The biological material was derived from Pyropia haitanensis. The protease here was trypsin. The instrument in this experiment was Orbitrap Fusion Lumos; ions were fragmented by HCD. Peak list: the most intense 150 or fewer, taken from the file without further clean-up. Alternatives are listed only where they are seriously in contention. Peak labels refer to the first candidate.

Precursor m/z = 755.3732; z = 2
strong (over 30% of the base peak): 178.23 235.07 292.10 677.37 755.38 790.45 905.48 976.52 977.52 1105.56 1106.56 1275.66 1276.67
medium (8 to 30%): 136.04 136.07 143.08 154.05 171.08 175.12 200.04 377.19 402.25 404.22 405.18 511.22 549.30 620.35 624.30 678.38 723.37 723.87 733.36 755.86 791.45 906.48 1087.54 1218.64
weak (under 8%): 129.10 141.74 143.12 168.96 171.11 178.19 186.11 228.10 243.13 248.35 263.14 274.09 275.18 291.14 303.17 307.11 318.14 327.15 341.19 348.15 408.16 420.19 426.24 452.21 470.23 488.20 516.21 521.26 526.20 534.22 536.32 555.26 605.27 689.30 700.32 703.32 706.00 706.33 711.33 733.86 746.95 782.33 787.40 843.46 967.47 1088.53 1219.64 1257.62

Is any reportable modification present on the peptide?
Yes, this peptide carries oxidation on M2.

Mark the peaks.
171.08 (b2-CH4SO) | 175.12 (y1) | 228.10 (b3-CH4SO) | 235.07 (b2) | 243.13 (internal LE) | 274.09 (b3-H2O) | 292.10 (b3) | 377.19 (a4) | 402.25 (y4) | 405.18 (b4) | 516.21 (b5-H2O) | 534.22 (b5) | 620.35 (y6) | 677.37 (y7) | 678.38 (y7 13C) | 723.37 (parent-CH4SO²⁺) | 723.87 (parent-CH4SO²⁺ 13C) | 790.45 (y8) | 791.45 (y8 13C) | 905.48 (y9) | 906.48 (y9 13C) | 976.52 (y10) | 977.52 (y10 13C) | 1087.54 (y11-H2O) | 1088.53 (y11-NH3) | 1105.56 (y11) | 1106.56 (y11 13C) | 1218.64 (y12) | 1275.66 (y13) | 1276.67 (y13 13C)

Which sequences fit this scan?
  SM(+15.99)GLEADLGAFGGIR (confident, 99%)

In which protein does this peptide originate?
Uncharacterized protein (I4F81_010096, A0ACC3CCA0, Pyropia yezoensis), residues 161 to 175 (other genes whose proteins hold it: 1).

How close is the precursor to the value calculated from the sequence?
The theoretical value, m/z 755.3719, yields a relative error of +1.7 ppm.

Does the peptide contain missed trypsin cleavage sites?
No missed cleavages.

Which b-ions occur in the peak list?
b2, b3, b4 and b5.